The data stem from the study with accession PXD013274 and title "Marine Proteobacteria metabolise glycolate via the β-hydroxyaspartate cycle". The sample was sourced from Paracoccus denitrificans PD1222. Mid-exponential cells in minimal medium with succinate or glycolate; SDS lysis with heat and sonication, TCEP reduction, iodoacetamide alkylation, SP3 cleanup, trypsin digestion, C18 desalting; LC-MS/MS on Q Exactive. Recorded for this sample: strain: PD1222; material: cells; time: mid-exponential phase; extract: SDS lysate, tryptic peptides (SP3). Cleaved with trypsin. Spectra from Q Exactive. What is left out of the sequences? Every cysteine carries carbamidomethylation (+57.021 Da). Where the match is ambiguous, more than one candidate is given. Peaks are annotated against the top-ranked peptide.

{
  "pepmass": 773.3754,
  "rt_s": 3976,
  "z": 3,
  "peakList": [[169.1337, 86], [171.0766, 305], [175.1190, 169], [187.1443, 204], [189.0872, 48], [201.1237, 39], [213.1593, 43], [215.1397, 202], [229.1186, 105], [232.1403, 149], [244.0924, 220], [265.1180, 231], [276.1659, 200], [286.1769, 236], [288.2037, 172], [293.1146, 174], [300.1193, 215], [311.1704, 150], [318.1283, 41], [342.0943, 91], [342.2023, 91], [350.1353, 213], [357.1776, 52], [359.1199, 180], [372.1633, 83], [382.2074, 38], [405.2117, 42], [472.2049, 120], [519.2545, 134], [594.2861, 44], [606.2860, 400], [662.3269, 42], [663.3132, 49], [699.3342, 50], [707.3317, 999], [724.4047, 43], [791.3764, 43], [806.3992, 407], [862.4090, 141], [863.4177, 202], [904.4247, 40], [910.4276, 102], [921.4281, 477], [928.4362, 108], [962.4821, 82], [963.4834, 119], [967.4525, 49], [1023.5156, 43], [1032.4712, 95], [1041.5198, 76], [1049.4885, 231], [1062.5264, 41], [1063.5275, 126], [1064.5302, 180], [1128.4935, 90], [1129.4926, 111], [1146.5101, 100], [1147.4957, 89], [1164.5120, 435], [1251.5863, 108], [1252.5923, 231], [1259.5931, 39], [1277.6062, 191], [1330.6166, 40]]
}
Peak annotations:
- y1+ +R, 175.1190
- y2+ +T, 276.1659
- y3+ +E, 405.2117
- y4+ +N, 519.2545
- y5+ +S, 606.2860
- y6+ +T, 707.3317
- y7+ +V, 806.3992
- y8+ +D, 921.4281
- y9+ +Q, 1049.4885
- y10+ +D, 1164.5120
- y11+ +L, 1277.6062
- b2+ +ST, 189.0872
- b3+ +E, 318.1283
- b7+, 699.3342
- b10+ +GTA, 928.4362
- b11+ +I, 1041.5198
- y9-NH3+, 1032.4712
- y10-H2O+, 1146.5101
- y10-NH3+, 1147.4957
- y11-H2O+, 1259.5931
- b2-H2O+, 171.0766
- b3-H2O+, 300.1193
- b10-H2O+, 910.4276
- b11-H2O+, 1023.5156
- b13-NH3+, 1252.5923
- int(VT), 201.1237
- int(LD), 229.1186
- int(DQ), 244.0924
- int(TAI), 286.1769
- int(PVN), 311.1704
- int(ILD), 342.2023
- int(LDQ), 357.1776
- int(DQD), 359.1199
- int(PVNA), 382.2074
- int(LDQD), 472.2049
Peptide: STEPVNAGTAILDQDVTSNETR 99%
Formula: C94H156N28O40; Calculated monoisotopic mass: 2317.1034 Da; Precursor mass error: +0.4 ppm; Protein: TonB-dependent siderophore receptor (Pden_3007, A1B6E6); Species: Paracoccus denitrificans; Neutral mass: 2317.104 Da
Probable co-eluting peptide: YEGMTVAEMQDLR (2+), giving y2+ 288.2037, b2+ 293.1146, b3+ 350.1353, y5+ 662.3269, y6+ 791.3764, y7+ 862.4090, y9+ 1062.5264